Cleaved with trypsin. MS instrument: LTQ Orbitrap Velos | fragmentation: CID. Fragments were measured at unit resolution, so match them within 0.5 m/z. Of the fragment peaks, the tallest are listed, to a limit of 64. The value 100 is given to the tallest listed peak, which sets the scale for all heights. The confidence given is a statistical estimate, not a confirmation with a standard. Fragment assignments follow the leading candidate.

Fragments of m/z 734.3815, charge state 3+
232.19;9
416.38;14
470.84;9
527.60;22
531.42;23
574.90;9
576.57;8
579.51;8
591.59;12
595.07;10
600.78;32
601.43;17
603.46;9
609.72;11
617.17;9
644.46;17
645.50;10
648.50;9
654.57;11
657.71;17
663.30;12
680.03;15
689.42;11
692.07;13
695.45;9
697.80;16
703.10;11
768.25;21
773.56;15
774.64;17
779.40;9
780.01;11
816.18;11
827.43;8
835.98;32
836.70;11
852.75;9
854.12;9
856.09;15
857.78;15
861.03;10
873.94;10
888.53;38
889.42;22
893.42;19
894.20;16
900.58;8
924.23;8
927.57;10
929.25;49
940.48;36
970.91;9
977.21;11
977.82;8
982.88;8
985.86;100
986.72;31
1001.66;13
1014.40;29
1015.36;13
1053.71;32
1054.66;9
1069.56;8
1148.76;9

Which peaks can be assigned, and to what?
232.19 (y2 +GR) | 416.38 (y4 +AI) | 531.42 (y5 +D) | 644.46 (y6 +L) | 773.56 (y7 +E) | 888.53 (y8 +D) | 1001.66 (y9 +I) | 1148.76 (y10 +F) | 574.90 (y10++) | 827.43 (b8) | 940.48 (b9 +I) | 470.84 (b9++) | 1053.71 (b10 +I) | 527.60 (b10++) | 600.78 (b11++ +F) | 657.71 (b12++ +I) | 779.40 (b14++ +DE) | 835.98 (b15++ +L) | 929.25 (b17++ +DA) | 985.86 (b18++ +I) | 1014.40 (b19++ +G) | 648.50 (b12-H2O++) | 889.42 (y8 13C) | 1054.66 (b10 13C)

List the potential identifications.
1. DARNDSPAIIFIDELDAIGR | secure

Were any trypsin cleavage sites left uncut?
The sequence shows 1: after R3.

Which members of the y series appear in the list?
y2, y4, y5, y6, y7, y8, y9 and y10.

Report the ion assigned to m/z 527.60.
The identity of the m/z 527.60 peak is b10++: the first 10 residues (DARNDSPAII), charge 2+.

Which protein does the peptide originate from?
ATP-dependent zinc metalloprotease FtsH (ftsH, Q601M7, Mesomycoplasma hyopneumoniae), residues 316 to 335.